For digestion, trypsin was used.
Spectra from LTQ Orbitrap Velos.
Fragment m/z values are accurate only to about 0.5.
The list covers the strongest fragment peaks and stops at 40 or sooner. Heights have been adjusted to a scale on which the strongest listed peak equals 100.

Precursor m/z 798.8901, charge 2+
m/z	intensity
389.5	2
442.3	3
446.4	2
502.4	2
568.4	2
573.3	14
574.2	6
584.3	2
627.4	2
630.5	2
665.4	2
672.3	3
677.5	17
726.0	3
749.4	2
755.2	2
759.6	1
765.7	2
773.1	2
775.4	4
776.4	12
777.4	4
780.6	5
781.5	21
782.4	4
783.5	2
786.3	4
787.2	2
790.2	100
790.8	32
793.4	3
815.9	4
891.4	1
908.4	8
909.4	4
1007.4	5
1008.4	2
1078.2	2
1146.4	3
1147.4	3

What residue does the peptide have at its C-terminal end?
The residue is lysine (K).

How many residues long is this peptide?
A total of 13 residues.

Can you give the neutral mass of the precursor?
The value is 1595.766 Da, the product of (m/z − 1.00728) and 2.

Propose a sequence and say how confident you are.
QDTNMVDQYLNKK - 99%

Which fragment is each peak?
665.4: y5; 793.4: y6; 908.4: y7; 1007.4: y8; 677.5: y11^2; 775.4: y6-H2O; 776.4: y6-NH3; 573.3: b5-NH3; 672.3: b6-NH3; 786.3: b7-H2O; 790.2: parent-H2O^2; 790.8: parent-NH3^2; 574.2: b5-NH3 13C; 777.4: y6-NH3 13C; 909.4: y7 13C; 1008.4: y8 13C

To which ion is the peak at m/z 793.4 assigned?
The ion observed at m/z 793.4 is y6. It represents the last 6 residues (QYLNKK), charge 1+.

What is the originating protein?
Cytosolic fatty-acid binding proteins domain-containing protein (BEMITA_LOCUS4708, A0A9P0A8C8), residues 49 to 61.